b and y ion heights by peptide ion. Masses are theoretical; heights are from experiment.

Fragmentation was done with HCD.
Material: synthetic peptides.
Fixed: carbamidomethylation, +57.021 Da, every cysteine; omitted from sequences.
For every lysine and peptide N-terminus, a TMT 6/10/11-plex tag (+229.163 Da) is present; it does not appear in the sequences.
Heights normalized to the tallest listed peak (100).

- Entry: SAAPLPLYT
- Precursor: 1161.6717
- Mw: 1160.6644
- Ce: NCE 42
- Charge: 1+
283.129 | 6 y2
317.202 | 47 b1
388.239 | 91 b2
459.276 | 100 b3
493.266 | 2 y4
556.329 | 17 b4
669.413 | 11 b5
//

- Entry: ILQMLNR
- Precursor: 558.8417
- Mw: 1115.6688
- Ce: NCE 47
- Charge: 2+
175.119 | 93 y1
289.162 | 13 y2
343.254 | 77 b1
402.246 | 10 y3
456.338 | 69 b2
533.286 | 9 y4
584.397 | 100 b3
661.345 | 8 y5
715.437 | 22 b4
774.429 | 17 y6
828.521 | 3 b5
//

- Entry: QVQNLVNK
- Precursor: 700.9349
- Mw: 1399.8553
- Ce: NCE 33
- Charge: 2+
358.229 | 100 b1
376.276 | 46 y1
457.297 | 55 b2
490.319 | 63 y2
585.356 | 34 b3
589.387 | 45 y3
699.399 | 47 b4
702.471 | 28 y4
812.483 | 49 b5
816.514 | 43 y5
911.551 | 41 b6
944.573 | 44 y6
1025.594 | 18 b7
1043.641 | 80 y7
//

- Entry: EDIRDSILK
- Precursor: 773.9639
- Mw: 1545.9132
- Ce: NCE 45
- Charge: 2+
359.213 | 23 b1
376.276 | 41 y1
429.730 | 3 b5^2
473.246 | 6 b6^2
474.240 | 100 b2
480.806 | 3 y6^2
489.360 | 27 y2
537.348 | 35 y7^2
586.330 | 7 b8^2
587.324 | 15 b3
594.861 | 1 y8^2
602.444 | 7 y3
689.476 | 21 y4
743.425 | 9 b4
804.503 | 13 y5
858.452 | 12 b5
945.484 | 4 b6
1058.568 | 3 b7
1073.688 | 11 y7
1171.652 | 5 b8
//

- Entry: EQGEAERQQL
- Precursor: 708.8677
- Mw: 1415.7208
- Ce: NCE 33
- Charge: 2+
260.160 | 12 y2
515.262 | 62 b7^2
579.291 | 62 b8^2
643.320 | 100 b9^2
673.335 | 12 b4
744.373 | 12 b5
1029.516 | 25 b7
1157.575 | 12 b8
//

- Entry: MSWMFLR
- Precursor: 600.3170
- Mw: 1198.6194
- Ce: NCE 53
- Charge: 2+
175.119 | 71 y1
288.203 | 6 y2
361.211 | 48 b1
435.271 | 4 y3
448.243 | 100 b2
566.312 | 3 y4
634.322 | 32 b3
752.391 | 1 y5
765.363 | 6 b4
839.423 | 2 y6
//

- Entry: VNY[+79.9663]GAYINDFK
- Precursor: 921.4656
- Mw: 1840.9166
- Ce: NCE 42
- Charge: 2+
329.239 | 72 b1
376.276 | 64 y1
443.282 | 52 b2
523.344 | 100 y2
638.371 | 18 y3
686.311 | 14 b3
743.333 | 17 b4
752.414 | 23 y4
814.370 | 26 b5
865.498 | 10 y5
977.433 | 16 b6
1028.561 | 7 y6
1090.517 | 4 b7
1099.599 | 3 y7
1156.620 | 4 y8
1204.560 | 5 b8
1319.587 | 6 b9
//

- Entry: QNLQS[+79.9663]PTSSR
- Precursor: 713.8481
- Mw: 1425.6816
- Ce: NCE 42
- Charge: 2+
175.119 | 46 y1
262.151 | 18 y2
349.183 | 17 y3
358.229 | 52 b1
450.231 | 3 y4
472.272 | 75 b2
547.283 | 100 y5
585.356 | 55 b3
713.414 | 39 b4
//

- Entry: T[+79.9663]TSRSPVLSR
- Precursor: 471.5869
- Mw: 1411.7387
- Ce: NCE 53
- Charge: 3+
175.119 | 100 y1
262.151 | 21 y2
286.182 | 3 y5^2
329.698 | 4 y6^2
375.235 | 30 y3
411.184 | 4 b1
474.303 | 27 y4
571.356 | 32 y5
658.388 | 23 y6
//

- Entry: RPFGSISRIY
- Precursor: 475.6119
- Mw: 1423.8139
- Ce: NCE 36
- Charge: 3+
182.081 | 29 y1
193.639 | 19 b1^2
295.165 | 9 y2
386.271 | 6 b1
387.727 | 25 b5^2
444.269 | 30 b6^2
451.266 | 4 y3
487.785 | 40 b7^2
520.282 | 7 y9^2
538.298 | 100 y4
651.382 | 45 y5
738.414 | 45 y6
774.446 | 8 b5
795.436 | 99 y7
887.530 | 6 b6
942.504 | 22 y8
1039.557 | 48 y9
//

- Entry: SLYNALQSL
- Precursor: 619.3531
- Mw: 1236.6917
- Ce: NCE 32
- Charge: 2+
132.102 | 11 y1
219.134 | 26 y2
317.202 | 2 b1
347.193 | 6 y3
430.286 | 12 b2
593.350 | 16 b3
707.393 | 50 b4
778.430 | 100 b5
891.514 | 44 b6
1019.572 | 10 b7
//

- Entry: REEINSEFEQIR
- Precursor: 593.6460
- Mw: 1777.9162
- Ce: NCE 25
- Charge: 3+
175.119 | 83 y1
193.639 | 6 b1^2
258.161 | 26 b2^2
288.203 | 12 y2
322.682 | 98 b3^2
346.690 | 12 y5^2
379.224 | 22 b4^2
416.262 | 38 y3
436.245 | 27 b5^2
479.761 | 18 b6^2
511.749 | 4 y8^2
544.283 | 100 b7^2
545.304 | 39 y4
617.817 | 34 b8^2
682.338 | 66 b9^2
692.373 | 62 y5
746.367 | 72 b10^2
757.441 | 4 b4
802.910 | 36 b11^2
821.415 | 19 y6
871.484 | 4 b5
908.447 | 27 y7
1022.490 | 16 y8
1087.558 | 4 b7
1135.574 | 14 y9
1264.617 | 5 y10
//

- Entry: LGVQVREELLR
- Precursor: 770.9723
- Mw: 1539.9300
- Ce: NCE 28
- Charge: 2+
175.119 | 100 y1
288.203 | 8 y2
343.254 | 44 b1
400.276 | 20 b2
401.287 | 36 y3
441.790 | 3 b6^2
499.344 | 20 b3
530.330 | 21 y4
570.832 | 19 b8^2
571.338 | 13 y9^2
599.849 | 5 y10^2
627.403 | 33 b4
659.372 | 11 y5
683.916 | 16 b10^2
726.471 | 18 b5
882.572 | 5 b6
914.542 | 4 y7
1011.615 | 12 b7
1042.600 | 10 y8
1140.657 | 23 b8
1141.669 | 16 y9
1198.690 | 11 y10
1253.741 | 12 b9
1366.826 | 45 b10
//